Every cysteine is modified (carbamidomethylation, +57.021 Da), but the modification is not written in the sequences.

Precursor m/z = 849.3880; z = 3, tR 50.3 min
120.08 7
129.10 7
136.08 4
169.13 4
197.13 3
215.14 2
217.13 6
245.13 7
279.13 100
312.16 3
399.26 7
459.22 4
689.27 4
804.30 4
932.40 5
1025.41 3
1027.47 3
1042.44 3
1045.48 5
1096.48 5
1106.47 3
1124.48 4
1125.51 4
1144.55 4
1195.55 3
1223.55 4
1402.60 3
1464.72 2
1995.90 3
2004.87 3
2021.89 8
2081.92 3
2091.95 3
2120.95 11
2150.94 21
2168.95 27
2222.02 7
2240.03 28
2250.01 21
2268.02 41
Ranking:
1) FPVDDDDKIVGGYTCRENSVPY	0.99
Modified residues: only the fixed ones | Elemental formula: C111H164N28O39S | Calculated monoisotopic mass: 2545.1431 Da | Explained intensity: 80% | Cleavages seen: 11 of 21 | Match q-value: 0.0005 | Neutral mass: 2545.142 Da
Labelled peaks:
* 279.13 = y2
* 1125.51 = y9
* 1402.60 = y12
* 245.13 = b2
* 459.22 = b4
* 689.27 = b6
* 804.30 = b7
* 932.40 = b8
* 1045.48 = b9
* 1144.55 = b10
* 2081.92 = b18
* 2168.95 = b19
* 2268.02 = b20
* 1027.47 = b9-H2O
* 2150.94 = b19-H2O
* 2250.01 = b20-H2O
* 217.13 = a2
* 2240.03 = a20
* 169.13 = int PV-CO
* 197.13 = int PV
* 312.16 = int PVD
* 120.08 = immonium F
* 136.08 = immonium Y

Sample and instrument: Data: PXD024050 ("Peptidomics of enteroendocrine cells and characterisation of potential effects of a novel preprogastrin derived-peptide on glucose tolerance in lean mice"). The sample was sourced from Mus musculus. The peptides went into the measurement without being digested by a protease. Instrument used: Q Exactive.